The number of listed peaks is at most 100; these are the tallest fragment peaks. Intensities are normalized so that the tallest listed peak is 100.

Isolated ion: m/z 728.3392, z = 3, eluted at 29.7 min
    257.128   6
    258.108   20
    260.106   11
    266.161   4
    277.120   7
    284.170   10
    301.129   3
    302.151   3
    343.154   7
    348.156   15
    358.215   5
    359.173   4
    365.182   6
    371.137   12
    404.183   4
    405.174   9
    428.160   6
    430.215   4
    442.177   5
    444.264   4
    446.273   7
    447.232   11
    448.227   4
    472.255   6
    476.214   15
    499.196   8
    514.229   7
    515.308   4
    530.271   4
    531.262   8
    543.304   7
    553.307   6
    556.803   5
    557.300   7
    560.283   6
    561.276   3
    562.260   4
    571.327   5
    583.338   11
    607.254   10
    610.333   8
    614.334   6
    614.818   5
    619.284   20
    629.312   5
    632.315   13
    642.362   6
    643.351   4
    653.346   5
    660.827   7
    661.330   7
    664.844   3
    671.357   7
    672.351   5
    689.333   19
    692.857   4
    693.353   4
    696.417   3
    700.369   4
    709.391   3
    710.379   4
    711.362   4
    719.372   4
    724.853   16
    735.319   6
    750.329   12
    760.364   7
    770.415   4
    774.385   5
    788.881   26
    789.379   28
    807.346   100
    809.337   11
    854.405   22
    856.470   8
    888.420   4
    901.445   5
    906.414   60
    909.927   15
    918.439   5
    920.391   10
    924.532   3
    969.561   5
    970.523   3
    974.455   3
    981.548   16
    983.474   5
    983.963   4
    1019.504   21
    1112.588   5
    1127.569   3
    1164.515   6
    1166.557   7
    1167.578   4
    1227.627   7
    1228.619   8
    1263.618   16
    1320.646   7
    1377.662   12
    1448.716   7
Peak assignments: 807.346 [y(7)] | 906.414 [y(8)] | 789.379 [y(16)++ iso1] | 788.881 [y(16)++] | 854.405 [y(17)++] | 1019.504 [y(9)] | 619.284 [y(5)] | 258.108 [internal-EQ] | 689.333 [y(13)++] | 724.853 [y(14)++] | 1263.618 [y(11)] | 476.214 [b(4)] | 348.156 [b(3)] | 909.927 [y(18)-NH3++] | 632.315 [y(11)++] | 1377.662 [y(13)] | 750.329 [y(6)] | 447.232 [y(3)] | 260.106 [internal-QM] | 284.170 [y(2)] | 920.391 [b(10)] | 607.254 [b(5)] | 405.174 [internal-FEQ] | 1166.557 [y(10)] | 661.330 [y(12)++ iso1] | 660.827 [y(12)++] | 1448.716 [y(14)] | 277.120 [internal-FE] | 760.364 [y(15)++] | 1320.646 [y(12)] | 1164.515 [b(12)] | 735.319 [b(7)] | 358.215 [internal-PFL] | 918.439 [y(18)++] | 404.183 [y(7)++] | 266.161 [y(2)-H2O] | 562.260 [y(4)] | 430.215 [y(3)-NH3] | 359.173 [internal-GGPF] | 301.129 [internal-YH] | 974.455 [y(19)-NH3++] | 302.151 [internal-GPF]
Best hit: AFEQMGAAGGPFLVGMGDYHK
How sure: near certain
Other candidates: none close
Mods: none
Molecular formula: C98H143N25O28S2
Monoisotopic mass: 2181.9976 Da
Error: -0.8 ppm
Explained intensity: 64%
Backbone bonds with an ion: 17 of 20
Protein: Uncharacterized protein (MXAN_3767, Q1D5X4)
Protein positions: 185-205
Observed mass: 2181.996 Da

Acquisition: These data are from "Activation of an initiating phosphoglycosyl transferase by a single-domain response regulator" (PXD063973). The material is from Myxococcus xanthus DK 1622. Sample conditions: strain: DK1622 background; material: cells. Peptides were generated by digestion with trypsin. Peptides were fragmented with HCD and the spectra were recorded on Orbitrap Exploris 480.